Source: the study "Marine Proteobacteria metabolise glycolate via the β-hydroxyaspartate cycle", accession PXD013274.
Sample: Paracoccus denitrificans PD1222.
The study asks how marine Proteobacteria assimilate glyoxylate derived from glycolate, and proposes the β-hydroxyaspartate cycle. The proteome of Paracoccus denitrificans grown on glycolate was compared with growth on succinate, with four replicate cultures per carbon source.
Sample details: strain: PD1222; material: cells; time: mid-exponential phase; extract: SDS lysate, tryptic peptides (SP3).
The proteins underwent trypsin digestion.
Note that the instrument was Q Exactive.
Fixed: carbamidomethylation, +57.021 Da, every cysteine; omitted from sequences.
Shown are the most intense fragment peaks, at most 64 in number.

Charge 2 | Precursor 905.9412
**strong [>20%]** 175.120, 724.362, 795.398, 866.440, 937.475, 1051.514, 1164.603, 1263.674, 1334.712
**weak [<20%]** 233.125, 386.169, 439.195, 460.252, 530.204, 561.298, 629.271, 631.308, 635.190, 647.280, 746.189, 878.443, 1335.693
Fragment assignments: 175.120 y1+ +R, 460.252 y4+ +AVD, 561.298 y5+ +T, 724.362 y6+ +Y, 795.398 y7+ +A, 866.440 y8+ +A, 937.475 y9+ +A, 1051.514 y10+ +N, 1164.603 y11+ +L, 1263.674 y12+ +V, 1334.712 y13+ +A, 647.280 b7+, 530.204 b6-H2O+, 629.271 b7-H2O+
Candidate sequences:
- ASGCTAVLNAAAYTAVDR	0.99
Calculated monoisotopic mass: 1809.8679 Da
Share of listed intensity explained: 89%
Bonds covered: 11 of 17
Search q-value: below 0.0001
Protein: dTDP-4-dehydrorhamnose reductase (Pden_2120, A1B3W8)
Position in protein: 46-63
Taxon: Paracoccus denitrificans
Precursor neutral mass: 1809.868 Da